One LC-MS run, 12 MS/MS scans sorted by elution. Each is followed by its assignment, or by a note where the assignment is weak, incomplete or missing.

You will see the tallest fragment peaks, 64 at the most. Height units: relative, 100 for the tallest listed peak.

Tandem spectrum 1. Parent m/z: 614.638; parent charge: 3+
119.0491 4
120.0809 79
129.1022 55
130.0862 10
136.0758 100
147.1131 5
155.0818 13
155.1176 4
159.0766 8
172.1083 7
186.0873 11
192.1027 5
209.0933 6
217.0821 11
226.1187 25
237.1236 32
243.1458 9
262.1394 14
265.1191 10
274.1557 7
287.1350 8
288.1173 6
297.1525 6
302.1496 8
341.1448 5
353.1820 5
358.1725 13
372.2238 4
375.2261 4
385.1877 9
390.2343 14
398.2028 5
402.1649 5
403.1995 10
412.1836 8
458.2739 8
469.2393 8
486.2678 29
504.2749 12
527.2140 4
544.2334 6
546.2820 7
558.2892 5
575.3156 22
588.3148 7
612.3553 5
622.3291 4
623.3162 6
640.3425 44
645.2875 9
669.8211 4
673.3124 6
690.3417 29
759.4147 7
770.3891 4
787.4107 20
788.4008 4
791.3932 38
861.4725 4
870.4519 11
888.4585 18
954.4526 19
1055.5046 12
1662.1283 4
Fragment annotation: 120.0809 -> immonium F | 129.1022 -> y1-H2O | 130.0862 -> y1-NH3 | 136.0758 -> immonium Y | 147.1131 -> y1 | 155.0818 -> int PG | 159.0766 -> int TG | 186.0873 -> int GQ | 217.0821 -> int TD | 226.1187 -> int APG | 237.1236 -> int TY-CO | 243.1458 -> int NK | 262.1394 -> y2 | 265.1191 -> int TY | 287.1350 -> int TGQ | 288.1173 -> int TDA | 302.1496 -> int PGF | 358.1725 -> int NKN(+0.98) | 372.2238 -> y3-H2O | 390.2343 -> y3 | 398.2028 -> b4-NH3 | 402.1649 -> int TDAN | 403.1995 -> int PGFT | 458.2739 -> a5 | 469.2393 -> b5-NH3 | 486.2678 -> b5 | 504.2749 -> y4 | 558.2892 -> y5-NH3 | 575.3156 -> y5 | 622.3291 -> b7-H2O | 623.3162 -> b7-NH3 | 640.3425 -> b7 | 669.8211 -> b13++ | 673.3124 -> y6-NH3 | 690.3417 -> y6 | 759.4147 -> a8 | 770.3891 -> b8-NH3 | 787.4107 -> b8 | 791.3932 -> y7 | 870.4519 -> b9-H2O | 888.4585 -> b9 | 954.4526 -> y8 | 1055.5046 -> y9
Putative IDs:
1. KTGQAPGFTYTDANKN(+0.98)K (low)
Neutral mass: 1840.892 Da

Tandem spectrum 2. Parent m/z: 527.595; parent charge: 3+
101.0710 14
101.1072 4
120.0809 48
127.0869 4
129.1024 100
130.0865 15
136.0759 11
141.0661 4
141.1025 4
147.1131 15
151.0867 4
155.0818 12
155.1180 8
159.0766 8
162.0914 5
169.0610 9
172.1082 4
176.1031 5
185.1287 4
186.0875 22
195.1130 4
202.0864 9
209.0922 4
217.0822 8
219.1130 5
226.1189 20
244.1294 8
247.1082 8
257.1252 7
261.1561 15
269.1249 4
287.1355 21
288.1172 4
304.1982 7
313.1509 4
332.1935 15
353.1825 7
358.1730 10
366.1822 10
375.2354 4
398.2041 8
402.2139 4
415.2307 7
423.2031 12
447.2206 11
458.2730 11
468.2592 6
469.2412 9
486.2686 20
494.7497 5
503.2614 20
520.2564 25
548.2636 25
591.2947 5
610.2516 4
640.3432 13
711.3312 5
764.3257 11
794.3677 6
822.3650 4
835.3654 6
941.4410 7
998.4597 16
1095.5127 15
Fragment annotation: 101.0710 -> immonium Q | 101.1072 -> a1 | 120.0809 -> immonium F | 129.1024 -> y1-H2O | 130.0865 -> y1-NH3 | 136.0759 -> immonium Y | 147.1131 -> y1 | 226.1189 -> int APG | 244.1294 -> y2-NH3 | 257.1252 -> int GQA | 261.1561 -> y2 | 269.1249 -> int TGQ-H2O | 287.1355 -> int TGQ | 288.1172 -> int TDA | 332.1935 -> y3 | 358.1730 -> int TGQA | 398.2041 -> b4-NH3 | 415.2307 -> b4 | 447.2206 -> y4 | 458.2730 -> a5 | 468.2592 -> b5-H2O | 469.2412 -> b5-NH3 | 486.2686 -> b5 | 548.2636 -> y5 | 640.3432 -> b7 | 711.3312 -> y6 | 794.3677 -> y7 | 941.4410 -> y8 | 998.4597 -> y9 | 1095.5127 -> y10
Putative IDs:
1. KTGQAPGFT(-18.01)YTDANK (high)
Theoretical neutral mass: 1579.7631 Da
Matched intensity: 64%
Cleavages seen: 11 of 14
From protein: Cytochrome c (CYCS, P00004)
Protein positions: 40-54
Taxon: Equus caballus
Neutral mass: 1579.763 Da

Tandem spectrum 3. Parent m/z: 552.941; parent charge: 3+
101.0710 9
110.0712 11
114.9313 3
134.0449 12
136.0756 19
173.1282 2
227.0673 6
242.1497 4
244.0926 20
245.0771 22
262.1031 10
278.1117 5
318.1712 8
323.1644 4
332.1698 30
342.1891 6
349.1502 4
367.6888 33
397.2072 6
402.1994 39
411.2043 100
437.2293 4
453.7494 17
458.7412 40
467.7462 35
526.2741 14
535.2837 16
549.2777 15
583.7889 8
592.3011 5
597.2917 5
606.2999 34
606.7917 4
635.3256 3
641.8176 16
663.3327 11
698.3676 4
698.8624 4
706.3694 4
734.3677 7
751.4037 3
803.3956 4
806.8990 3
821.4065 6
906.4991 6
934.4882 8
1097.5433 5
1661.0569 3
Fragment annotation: 101.0710 -> immonium Q | 110.0712 -> immonium H | 134.0449 -> y1 | 136.0756 -> immonium Y | 242.1497 -> int LQ | 244.0926 -> y2-H2O | 245.0771 -> y2-NH3 | 262.1031 -> y2 | 278.1117 -> int YN | 323.1644 -> b6-H2O++ | 332.1698 -> b6++ | 342.1891 -> b3 | 349.1502 -> int YNA | 367.6888 -> b7++ | 402.1994 -> b8-H2O++ | 411.2043 -> b8++ | 458.7412 -> b9-H2O++ | 467.7462 -> b9++ | 526.2741 -> b5 | 549.2777 -> b10++ | 597.2917 -> b11-H2O++ | 606.2999 -> b11++ | 641.8176 -> b12++ | 663.3327 -> b6 | 698.3676 -> b13++ | 734.3677 -> b7 | 803.3956 -> b8-H2O | 821.4065 -> b8 | 934.4882 -> b9 | 1097.5433 -> b10
Putative IDs:
1. RANPSHASLYNALQD (very high)
Theoretical neutral mass: 1655.8016 Da
Matched intensity: 84%
Cleavages seen: 11 of 14
Neutral mass: 1655.801 Da

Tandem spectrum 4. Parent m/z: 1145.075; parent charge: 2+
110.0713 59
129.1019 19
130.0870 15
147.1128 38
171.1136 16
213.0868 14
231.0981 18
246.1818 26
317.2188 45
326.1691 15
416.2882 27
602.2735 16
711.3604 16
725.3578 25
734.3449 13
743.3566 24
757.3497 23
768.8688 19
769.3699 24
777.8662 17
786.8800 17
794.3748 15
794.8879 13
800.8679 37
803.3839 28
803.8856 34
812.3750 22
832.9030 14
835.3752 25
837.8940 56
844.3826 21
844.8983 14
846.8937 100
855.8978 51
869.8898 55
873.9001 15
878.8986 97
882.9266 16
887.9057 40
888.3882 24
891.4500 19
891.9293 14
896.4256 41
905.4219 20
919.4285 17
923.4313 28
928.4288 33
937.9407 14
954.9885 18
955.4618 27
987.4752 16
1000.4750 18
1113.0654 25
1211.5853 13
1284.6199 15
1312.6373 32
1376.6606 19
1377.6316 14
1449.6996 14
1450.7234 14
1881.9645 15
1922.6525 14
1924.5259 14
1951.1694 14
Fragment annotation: 110.0713 -> immonium H | 129.1019 -> y1-H2O | 130.0870 -> y1-NH3 | 147.1128 -> y1 | 213.0868 -> b2-H2O | 231.0981 -> b2 | 246.1818 -> y2 | 317.2188 -> y3 | 326.1691 -> b3-H2O | 416.2882 -> y4 | 602.2735 -> b5 | 757.3497 -> b12++ | 800.8679 -> b13++ | 835.3752 -> b14-H2O++ | 844.3826 -> b14++ | 878.8986 -> b15-H2O++ | 887.9057 -> b15++ | 928.4288 -> b16-H2O++ | 1211.5853 -> b10-CH4SO | 1312.6373 -> b11-CH4SO | 1449.6996 -> b12-CH4SO | 1881.9645 -> y17-CH4SO
Putative IDs:
1. ETIEEIREM(+15.99)QTHSSSVVAVK (very high)
Theoretical neutral mass: 2288.1318 Da
Matched intensity: 39%
Cleavages seen: 10 of 19
Neutral mass: 2288.135 Da

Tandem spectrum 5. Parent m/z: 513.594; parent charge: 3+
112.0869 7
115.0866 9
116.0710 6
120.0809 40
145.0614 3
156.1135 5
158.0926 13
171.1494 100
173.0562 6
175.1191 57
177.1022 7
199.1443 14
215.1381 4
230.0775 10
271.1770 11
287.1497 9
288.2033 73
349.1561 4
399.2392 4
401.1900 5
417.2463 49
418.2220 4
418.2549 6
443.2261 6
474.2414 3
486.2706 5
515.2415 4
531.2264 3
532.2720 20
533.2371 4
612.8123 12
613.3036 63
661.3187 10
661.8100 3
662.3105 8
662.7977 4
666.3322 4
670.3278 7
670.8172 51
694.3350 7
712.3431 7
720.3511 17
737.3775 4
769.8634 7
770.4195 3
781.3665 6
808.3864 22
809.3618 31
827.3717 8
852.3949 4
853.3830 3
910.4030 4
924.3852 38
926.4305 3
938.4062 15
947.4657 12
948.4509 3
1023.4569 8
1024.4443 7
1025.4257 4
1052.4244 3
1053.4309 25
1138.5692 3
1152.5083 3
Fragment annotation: 112.0869 -> immonium R-NH3 | 120.0809 -> immonium F | 145.0614 -> int DG-CO | 158.0926 -> y1-NH3 | 171.1494 -> a2 | 173.0562 -> int DG | 175.1191 -> y1 | 199.1443 -> b2 | 230.0775 -> int DGG | 271.1770 -> y2-NH3 | 288.2033 -> y2 | 399.2392 -> y3-H2O | 417.2463 -> y3 | 418.2220 -> int GGFR | 515.2415 -> y4-NH3 | 532.2720 -> y4 | 613.3036 -> y10++ | 661.3187 -> y5 | 661.8100 -> y11-H2O++ | 670.8172 -> y11++ | 720.3511 -> y12++ | 808.3864 -> y6 | 947.4657 -> y7-NH3
Putative IDs:
1. VVDGGFRFEN(+0.98)EIR (very high)
Theoretical neutral mass: 1537.7525 Da
Matched intensity: 66%
Cleavages seen: 9 of 12
Neutral mass: 1537.760 Da

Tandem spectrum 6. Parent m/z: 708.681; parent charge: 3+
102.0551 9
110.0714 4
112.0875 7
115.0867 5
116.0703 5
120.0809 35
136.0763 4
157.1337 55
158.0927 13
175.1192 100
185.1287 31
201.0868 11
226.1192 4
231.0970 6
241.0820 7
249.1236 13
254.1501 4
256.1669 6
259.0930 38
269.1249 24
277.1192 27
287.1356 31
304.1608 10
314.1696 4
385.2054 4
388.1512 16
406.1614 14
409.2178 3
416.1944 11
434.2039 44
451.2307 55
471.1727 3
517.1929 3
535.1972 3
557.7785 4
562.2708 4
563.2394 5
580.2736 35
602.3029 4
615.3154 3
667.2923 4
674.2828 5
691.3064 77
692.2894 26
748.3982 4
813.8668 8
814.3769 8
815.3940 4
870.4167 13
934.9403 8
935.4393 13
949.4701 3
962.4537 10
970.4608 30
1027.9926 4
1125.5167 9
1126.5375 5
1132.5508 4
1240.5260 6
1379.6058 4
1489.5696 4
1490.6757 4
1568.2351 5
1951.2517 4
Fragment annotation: 102.0551 -> immonium E | 112.0875 -> immonium R-NH3 | 120.0809 -> immonium F | 136.0763 -> immonium Y | 157.1337 -> a2 | 158.0927 -> y1-NH3 | 175.1192 -> y1 | 185.1287 -> b2 | 201.0868 -> int AE | 226.1192 -> y3++ | 231.0970 -> int TE | 241.0820 -> int E(-18.01)E | 249.1236 -> int EF-CO | 256.1669 -> b3 | 277.1192 -> int EF | 287.1356 -> y2-NH3 | 304.1608 -> y2 | 314.1696 -> int LAE | 385.2054 -> b4 | 388.1512 -> int E(-18.01)EF | 406.1614 -> int EFE | 434.2039 -> y3-NH3 | 451.2307 -> y3 | 517.1929 -> int E(-18.01)EFE | 562.2708 -> y4-H2O | 563.2394 -> y4-NH3 | 580.2736 -> y4 | 674.2828 -> y5-NH3 | 691.3064 -> y5 | 813.8668 -> y13++ | 870.4167 -> y14++ | 934.9403 -> y15++ | 935.4393 -> y15++ isotope | 962.4537 -> y8 | 970.4608 -> y16++ | 1125.5167 -> y9 | 1240.5260 -> y10 | 1379.6058 -> y11-NH3
Putative IDs:
1. ALAELTERDYATVE(-18.01)EFER (high)
Theoretical neutral mass: 2123.0171 Da
Matched intensity: 80%
Cleavages seen: 12 of 17
Neutral mass: 2123.021 Da

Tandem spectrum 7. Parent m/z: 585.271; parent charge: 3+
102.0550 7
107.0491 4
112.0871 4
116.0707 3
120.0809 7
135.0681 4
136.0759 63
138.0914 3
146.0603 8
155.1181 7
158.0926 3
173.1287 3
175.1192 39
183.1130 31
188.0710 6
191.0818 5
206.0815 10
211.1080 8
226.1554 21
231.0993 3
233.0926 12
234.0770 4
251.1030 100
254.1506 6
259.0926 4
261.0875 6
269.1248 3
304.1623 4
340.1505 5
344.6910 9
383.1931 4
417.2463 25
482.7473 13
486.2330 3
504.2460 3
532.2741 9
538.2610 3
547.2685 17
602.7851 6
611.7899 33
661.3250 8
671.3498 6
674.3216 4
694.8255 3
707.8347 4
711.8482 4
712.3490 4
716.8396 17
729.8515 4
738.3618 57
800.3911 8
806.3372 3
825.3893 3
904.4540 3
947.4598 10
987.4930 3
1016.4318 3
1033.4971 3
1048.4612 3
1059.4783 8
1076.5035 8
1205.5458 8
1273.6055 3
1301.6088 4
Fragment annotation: 102.0550 -> immonium E | 112.0871 -> immonium R-NH3 | 120.0809 -> immonium F | 136.0759 -> immonium Y | 158.0926 -> y1-NH3 | 175.1192 -> y1 | 231.0993 -> int EE-CO | 233.0926 -> a2 | 259.0926 -> int EE | 261.0875 -> b2 | 304.1623 -> y2 | 344.6910 -> y5++ | 417.2463 -> y3 | 482.7473 -> y7++ | 532.2741 -> y4 | 538.2610 -> y8-H2O++ | 547.2685 -> y8++ | 602.7851 -> y9-H2O++ | 611.7899 -> y9++ | 661.3250 -> y10++ | 671.3498 -> y5-NH3 | 711.8482 -> y11++ | 712.3490 -> y11++ isotope | 738.3618 -> y12-H2O++ | 800.3911 -> y6-NH3 | 947.4598 -> y7-NH3 | 1076.5035 -> y8-NH3 | 1205.5458 -> y9-NH3
Putative IDs:
1. D(-18.01)YATVEEFERDLER (low)
2. DYAT(-18.01)VEEFERDLER (very low)
Neutral mass: 1752.791 Da

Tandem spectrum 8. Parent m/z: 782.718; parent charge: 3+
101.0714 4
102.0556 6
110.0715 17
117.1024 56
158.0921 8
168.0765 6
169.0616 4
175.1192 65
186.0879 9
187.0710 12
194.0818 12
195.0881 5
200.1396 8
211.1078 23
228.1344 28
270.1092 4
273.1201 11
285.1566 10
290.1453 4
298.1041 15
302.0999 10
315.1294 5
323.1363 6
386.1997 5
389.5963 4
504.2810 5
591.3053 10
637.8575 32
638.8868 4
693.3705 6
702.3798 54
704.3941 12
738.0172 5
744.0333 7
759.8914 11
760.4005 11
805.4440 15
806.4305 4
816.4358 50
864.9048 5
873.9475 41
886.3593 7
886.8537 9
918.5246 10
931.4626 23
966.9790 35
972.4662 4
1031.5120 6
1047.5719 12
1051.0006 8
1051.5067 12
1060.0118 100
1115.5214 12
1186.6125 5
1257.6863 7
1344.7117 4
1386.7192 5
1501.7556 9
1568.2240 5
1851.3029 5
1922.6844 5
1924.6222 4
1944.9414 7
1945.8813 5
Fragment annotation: 101.0714 -> immonium Q | 102.0556 -> immonium E | 158.0921 -> y1-NH3 | 169.0616 -> int GE-H2O | 175.1192 -> y1 | 186.0879 -> int QG | 187.0710 -> int GE | 200.1396 -> a2 | 211.1078 -> b2-NH3 | 228.1344 -> b2 | 273.1201 -> y2-NH3 | 285.1566 -> b3 | 290.1453 -> y2 | 302.0999 -> int ADD | 315.1294 -> int QGE | 386.1997 -> y3-NH3 | 504.2810 -> y4 | 591.3053 -> y5 | 637.8575 -> y11++ | 693.3705 -> y12-H2O++ | 702.3798 -> y12++ | 704.3941 -> y6 | 759.8914 -> y13++ | 805.4440 -> y7 | 816.4358 -> y14++ | 873.9475 -> y15++ | 918.5246 -> y8 | 931.4626 -> y16++ | 966.9790 -> y17++ | 972.4662 -> b18++ | 1031.5120 -> y18++ | 1047.5719 -> y9 | 1051.0006 -> y19-H2O++ | 1051.5067 -> y19-NH3++ | 1060.0118 -> y19++ | 1115.5214 -> y20-NH3++ | 1257.6863 -> y11-NH3 | 1386.7192 -> y12-NH3 | 1501.7556 -> y13-NH3
Putative IDs:
1. VQGEADDLDEARELTLSTIDR (very high)
Theoretical neutral mass: 2345.1347 Da
Matched intensity: 76%
Cleavages seen: 18 of 20
Neutral mass: 2345.132 Da

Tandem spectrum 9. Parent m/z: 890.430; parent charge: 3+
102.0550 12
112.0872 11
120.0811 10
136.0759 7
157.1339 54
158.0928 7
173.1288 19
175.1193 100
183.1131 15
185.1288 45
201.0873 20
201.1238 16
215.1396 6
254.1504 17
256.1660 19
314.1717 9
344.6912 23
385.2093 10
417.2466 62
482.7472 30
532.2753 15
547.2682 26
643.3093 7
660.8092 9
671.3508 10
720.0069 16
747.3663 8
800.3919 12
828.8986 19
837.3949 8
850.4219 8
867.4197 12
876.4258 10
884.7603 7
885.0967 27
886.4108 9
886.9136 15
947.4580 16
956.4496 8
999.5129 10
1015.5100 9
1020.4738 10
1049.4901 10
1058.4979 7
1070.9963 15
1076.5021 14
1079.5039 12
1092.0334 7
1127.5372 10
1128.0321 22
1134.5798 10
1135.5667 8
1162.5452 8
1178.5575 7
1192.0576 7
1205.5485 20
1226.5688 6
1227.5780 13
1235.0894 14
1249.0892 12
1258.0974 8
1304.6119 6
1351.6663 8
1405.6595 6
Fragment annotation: -
Putative IDs: unidentified
Neutral mass: 2668.268 Da

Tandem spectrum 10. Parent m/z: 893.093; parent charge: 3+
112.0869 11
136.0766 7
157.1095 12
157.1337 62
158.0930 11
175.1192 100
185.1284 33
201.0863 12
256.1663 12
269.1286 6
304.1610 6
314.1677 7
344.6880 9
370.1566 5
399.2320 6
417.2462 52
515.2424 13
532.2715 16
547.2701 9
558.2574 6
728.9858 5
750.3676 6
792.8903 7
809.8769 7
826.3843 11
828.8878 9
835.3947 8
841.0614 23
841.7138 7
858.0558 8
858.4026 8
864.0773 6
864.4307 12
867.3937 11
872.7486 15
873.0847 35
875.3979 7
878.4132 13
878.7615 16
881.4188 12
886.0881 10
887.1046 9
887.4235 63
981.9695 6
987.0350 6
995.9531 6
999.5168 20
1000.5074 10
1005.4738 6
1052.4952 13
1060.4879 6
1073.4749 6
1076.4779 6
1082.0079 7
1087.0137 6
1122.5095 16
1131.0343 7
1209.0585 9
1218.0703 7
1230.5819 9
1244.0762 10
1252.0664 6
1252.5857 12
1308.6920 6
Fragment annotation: 112.0869 -> immonium R-NH3 | 136.0766 -> immonium Y | 157.1095 -> y1-H2O | 157.1337 -> a2 | 158.0930 -> y1-NH3 | 175.1192 -> y1 | 185.1284 -> b2 | 256.1663 -> b3 | 304.1610 -> y2 | 344.6880 -> y5++ | 399.2320 -> y3-H2O | 417.2462 -> y3 | 515.2424 -> y4-NH3 | 532.2715 -> y4 | 547.2701 -> y8++ | 750.3676 -> b7 | 792.8903 -> b14++ | 828.8878 -> y13++ | 887.1046 -> prec-H2O+++ | 887.4235 -> prec-NH3+++ | 1122.5095 -> b19-NH3++ | 1131.0343 -> b19++ | 1252.0664 -> b21++
Putative IDs:
1. ALAELTERDYATVEEFERDLER, carrying a sodium ion in place of a proton (+21.982 Da) at an undetermined site (low)
Neutral mass: 2676.257 Da

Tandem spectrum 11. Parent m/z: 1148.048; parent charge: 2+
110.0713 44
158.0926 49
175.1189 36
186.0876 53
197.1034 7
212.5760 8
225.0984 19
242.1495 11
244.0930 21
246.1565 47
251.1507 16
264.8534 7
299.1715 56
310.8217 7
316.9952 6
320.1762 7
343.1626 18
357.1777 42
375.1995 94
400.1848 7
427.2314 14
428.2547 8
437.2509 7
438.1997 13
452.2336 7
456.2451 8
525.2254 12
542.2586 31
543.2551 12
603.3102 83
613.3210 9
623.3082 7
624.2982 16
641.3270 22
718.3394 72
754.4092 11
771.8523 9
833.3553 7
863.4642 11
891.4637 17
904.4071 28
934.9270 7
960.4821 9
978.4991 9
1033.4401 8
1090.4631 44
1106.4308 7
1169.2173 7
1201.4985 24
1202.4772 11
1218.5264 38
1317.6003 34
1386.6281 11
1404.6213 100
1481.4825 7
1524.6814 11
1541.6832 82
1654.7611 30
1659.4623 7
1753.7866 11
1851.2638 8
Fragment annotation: 110.0713 -> immonium H | 158.0926 -> a2 | 175.1189 -> y1 | 186.0876 -> b2 | 197.1034 -> int HS-CO | 225.0984 -> int HS | 242.1495 -> int LQ | 244.0930 -> int QD | 246.1565 -> y2 | 251.1507 -> int LH | 299.1715 -> b3 | 343.1626 -> int QDV | 357.1777 -> int LQD | 375.1995 -> y3 | 427.2314 -> b4 | 437.2509 -> int VLHS | 456.2451 -> int LQDV | 525.2254 -> b5-NH3 | 542.2586 -> b5 | 603.3102 -> y5 | 623.3082 -> b6-H2O | 624.2982 -> b6-NH3 | 641.3270 -> b6 | 718.3394 -> y6 | 754.4092 -> b7 | 833.3553 -> y7 | 891.4637 -> b8 | 904.4071 -> y8 | 934.9270 -> y17++ | 960.4821 -> b9-H2O | 978.4991 -> b9 | 1033.4401 -> y9 | 1090.4631 -> y10 | 1201.4985 -> y11-NH3 | 1218.5264 -> y11 | 1317.6003 -> y12 | 1386.6281 -> y13-H2O | 1404.6213 -> y13 | 1541.6832 -> y14 | 1654.7611 -> y15
Putative IDs:
1. NALQDVLHSVQGEADDLDEAR (very high)
Theoretical neutral mass: 2294.0775 Da
Matched intensity: 87%
Cleavages seen: 18 of 20
Neutral mass: 2294.081 Da

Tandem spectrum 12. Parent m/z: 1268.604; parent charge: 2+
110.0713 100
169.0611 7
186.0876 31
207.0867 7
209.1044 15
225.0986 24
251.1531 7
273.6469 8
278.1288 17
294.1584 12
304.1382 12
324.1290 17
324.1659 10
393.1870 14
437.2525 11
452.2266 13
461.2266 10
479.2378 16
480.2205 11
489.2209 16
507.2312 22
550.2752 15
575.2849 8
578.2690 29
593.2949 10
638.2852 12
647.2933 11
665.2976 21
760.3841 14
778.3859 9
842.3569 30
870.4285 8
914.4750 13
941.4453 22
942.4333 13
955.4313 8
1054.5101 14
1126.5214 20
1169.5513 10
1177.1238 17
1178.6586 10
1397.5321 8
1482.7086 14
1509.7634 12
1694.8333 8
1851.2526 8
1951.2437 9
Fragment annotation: 110.0713 -> immonium H | 169.0611 -> b2-NH3 | 186.0876 -> b2 | 207.0867 -> int SH-H2O | 209.1044 -> int HA | 225.0986 -> int SH | 324.1659 -> int HSV | 393.1870 -> int PSHA | 437.2525 -> int VLHS | 452.2266 -> int HSVQ | 479.2378 -> a5 | 480.2205 -> int PSHAS | 489.2209 -> b5-H2O | 507.2312 -> b5 | 550.2752 -> a6 | 578.2690 -> b6 | 647.2933 -> b7-H2O | 665.2976 -> b7 | 760.3841 -> b8-H2O | 778.3859 -> b8 | 842.3569 -> y8 | 941.4453 -> b9 | 955.4313 -> y9 | 1054.5101 -> y10 | 1126.5214 -> b11 | 1169.5513 -> y11 | 1482.7086 -> b14 | 1694.8333 -> b16
Putative IDs:
1. ANPSHASLYNALQDVLHSVQGEAD (high)
Theoretical neutral mass: 2535.1990 Da
Matched intensity: 71%
Cleavages seen: 11 of 23
Neutral mass: 2535.193 Da

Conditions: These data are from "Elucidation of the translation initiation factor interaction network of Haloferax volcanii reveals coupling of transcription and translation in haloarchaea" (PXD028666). Species: Haloferax volcanii. The study maps the protein-protein interaction network of archaeal translation initiation factors and RNA polymerase subunits in Haloferax volcanii. N-terminally His6-tagged baits were overproduced in deletion or wild-type strains, affinity isolated under high salt, and co-isolated proteins identified by LC-MS/MS, with DHFR-overproducing and empty-vector strains as negative controls, in three biological replicates. Conditions of this sample: material: cytoplasmic extract, nickel affinity eluate; extract: His6-tag co-affinity isolation, tryptic digest. Proteolysis: trypsin. Fragmentation was carried out by HCD, with LTQ Orbitrap Velos as the instrument.